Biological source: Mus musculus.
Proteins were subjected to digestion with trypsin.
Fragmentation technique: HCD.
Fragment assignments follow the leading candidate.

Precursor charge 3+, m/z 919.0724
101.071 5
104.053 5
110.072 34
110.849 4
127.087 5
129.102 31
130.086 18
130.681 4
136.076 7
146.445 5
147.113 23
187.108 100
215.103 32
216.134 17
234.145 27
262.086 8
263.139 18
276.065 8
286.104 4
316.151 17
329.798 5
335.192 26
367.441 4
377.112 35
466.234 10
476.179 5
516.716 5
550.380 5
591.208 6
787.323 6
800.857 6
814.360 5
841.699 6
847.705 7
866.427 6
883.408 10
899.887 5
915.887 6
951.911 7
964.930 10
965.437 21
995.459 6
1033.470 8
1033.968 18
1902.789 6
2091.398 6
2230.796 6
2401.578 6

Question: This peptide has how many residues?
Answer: Number of residues: 22.

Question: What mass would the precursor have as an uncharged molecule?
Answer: Using (m/z − 1.00728) × 3, the mass is 2754.195 Da.

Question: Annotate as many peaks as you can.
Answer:
y1 +K: 147.113
y2 +S: 234.145
y3 +T: 335.192
y4 +M: 466.234
y8: 995.459
y14 2+: 883.408
y16 2+ +HY: 1033.470
y20 3+: 847.705
b2 +DV: 215.103
b3 +T: 316.151
b4 +C[+57.0215]: 476.179
b5 +D: 591.208
y1-H2O: 129.102
y1-NH3: 130.086
y2-H2O: 216.134
a2: 187.108
internal TC[+57.0215]: 262.086
internal C[+57.0215]D: 276.065
internal TC[+57.0215]D: 377.112
imm Q: 101.071
imm M: 104.053
imm H: 110.072
imm Y: 136.076
y16 2+ iso1: 1033.968

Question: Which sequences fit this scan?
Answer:
1. DVTC[+57.0215]DVHYENYRAHC[+57.0215]IQQMTSK 0.99